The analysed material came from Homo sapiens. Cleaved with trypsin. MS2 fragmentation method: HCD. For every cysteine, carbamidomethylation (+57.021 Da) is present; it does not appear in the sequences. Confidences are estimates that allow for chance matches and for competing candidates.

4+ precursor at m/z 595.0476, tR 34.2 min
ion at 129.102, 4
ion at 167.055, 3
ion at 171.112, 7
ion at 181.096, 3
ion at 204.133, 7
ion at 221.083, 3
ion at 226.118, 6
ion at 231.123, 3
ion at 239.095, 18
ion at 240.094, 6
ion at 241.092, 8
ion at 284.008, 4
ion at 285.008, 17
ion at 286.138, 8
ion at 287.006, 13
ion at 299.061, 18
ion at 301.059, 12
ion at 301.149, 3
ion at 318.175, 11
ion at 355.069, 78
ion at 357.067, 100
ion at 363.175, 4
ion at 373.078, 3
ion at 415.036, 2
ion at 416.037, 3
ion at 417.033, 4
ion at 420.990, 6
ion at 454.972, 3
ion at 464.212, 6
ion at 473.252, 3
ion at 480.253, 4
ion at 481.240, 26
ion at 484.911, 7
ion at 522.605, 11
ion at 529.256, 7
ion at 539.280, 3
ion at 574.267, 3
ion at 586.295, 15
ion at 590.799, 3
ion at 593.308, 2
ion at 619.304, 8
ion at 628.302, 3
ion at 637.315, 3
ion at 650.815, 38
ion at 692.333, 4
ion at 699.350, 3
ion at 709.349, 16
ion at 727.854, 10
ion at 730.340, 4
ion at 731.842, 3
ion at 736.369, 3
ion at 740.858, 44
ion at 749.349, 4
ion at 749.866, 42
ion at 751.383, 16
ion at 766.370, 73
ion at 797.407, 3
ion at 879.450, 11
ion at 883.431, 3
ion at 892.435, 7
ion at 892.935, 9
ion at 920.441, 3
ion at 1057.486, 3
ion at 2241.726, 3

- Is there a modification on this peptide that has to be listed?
  No, there is none to report.

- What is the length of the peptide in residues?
  Its length is 21 residues.

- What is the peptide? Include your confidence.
  DKHVDRPPPEEPTIGDIYNGK
Assignment confidence: 99%

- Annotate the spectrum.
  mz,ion
129.10,y1-18
171.11,int IG
204.13,y2
226.12,b2-18
286.14,int IGD
301.15,y3-17
318.18,y3
363.18,b3-18
464.21,y4-17
473.25,b8^2
480.25,b4
481.24,y4
539.28,y10^2
586.30,b10^2
650.82,b11^2
709.35,y6
740.86,b13-18^2
749.35,y7-17
749.87,b13^2
751.38,b6
766.37,y7
797.41,b14-18^2
879.45,y8
883.43,b16-18^2
892.44,b16^2
892.94,b16^2+i